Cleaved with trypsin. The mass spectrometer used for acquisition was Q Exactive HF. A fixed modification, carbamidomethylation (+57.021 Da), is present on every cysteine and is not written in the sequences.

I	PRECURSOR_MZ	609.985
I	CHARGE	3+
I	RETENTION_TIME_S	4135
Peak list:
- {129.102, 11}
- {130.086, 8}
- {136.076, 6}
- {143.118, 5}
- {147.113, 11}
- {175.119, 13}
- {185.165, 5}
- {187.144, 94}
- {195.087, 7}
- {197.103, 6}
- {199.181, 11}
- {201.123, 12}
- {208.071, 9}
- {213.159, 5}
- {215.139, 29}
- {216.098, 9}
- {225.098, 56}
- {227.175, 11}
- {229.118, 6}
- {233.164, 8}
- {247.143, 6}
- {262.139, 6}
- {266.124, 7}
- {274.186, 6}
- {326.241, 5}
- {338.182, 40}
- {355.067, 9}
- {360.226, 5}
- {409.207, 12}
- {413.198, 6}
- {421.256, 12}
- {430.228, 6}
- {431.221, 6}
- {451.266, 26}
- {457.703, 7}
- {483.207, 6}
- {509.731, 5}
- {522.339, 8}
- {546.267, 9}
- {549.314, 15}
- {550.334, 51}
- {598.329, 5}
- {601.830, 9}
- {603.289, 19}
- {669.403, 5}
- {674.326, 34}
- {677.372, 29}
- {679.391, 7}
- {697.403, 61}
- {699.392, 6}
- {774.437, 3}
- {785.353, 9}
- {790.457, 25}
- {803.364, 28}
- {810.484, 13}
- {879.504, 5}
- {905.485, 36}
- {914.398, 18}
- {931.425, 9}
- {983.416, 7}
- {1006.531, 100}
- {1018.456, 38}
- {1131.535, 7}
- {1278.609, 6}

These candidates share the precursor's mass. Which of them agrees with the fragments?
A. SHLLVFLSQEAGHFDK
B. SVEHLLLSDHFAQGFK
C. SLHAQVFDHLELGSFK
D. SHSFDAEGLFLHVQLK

A

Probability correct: 0.99
Peak identities:
129.102: y1-H2O
130.086: y1-NH3
147.113: y1
185.165: LV-CO internal
195.087: GH internal
197.103: a2
199.181: LL-CO internal
201.123: LS internal
213.159: LV internal
216.098: SQ internal
225.098: b2
227.175: LL internal
247.143: VF internal
262.139: y2
266.124: AGH internal
326.241: LLV internal
338.182: b3
360.226: LVF internal
409.207: y3
451.266: b4
457.703: y8-NH3 2+
509.731: y9 2+
522.339: a5
546.267: y4
550.334: b5
603.289: y5
669.403: a6
674.326: y6
679.391: b6-H2O
697.403: b6
785.353: y7-H2O
803.364: y7
810.484: b7
879.504: b8-H2O
914.398: y8-NH3
931.425: y8
1018.456: y9
1131.535: y10
1278.609: y11
Likely interfering peptide: TLTDLQQFVR, 2+, precursor 610.84. Ions: y1 175.119, b2 215.139, y2 274.186, y3 421.256, y4 549.314, y5 677.372, y6 790.457, y7 905.485, y8 1006.531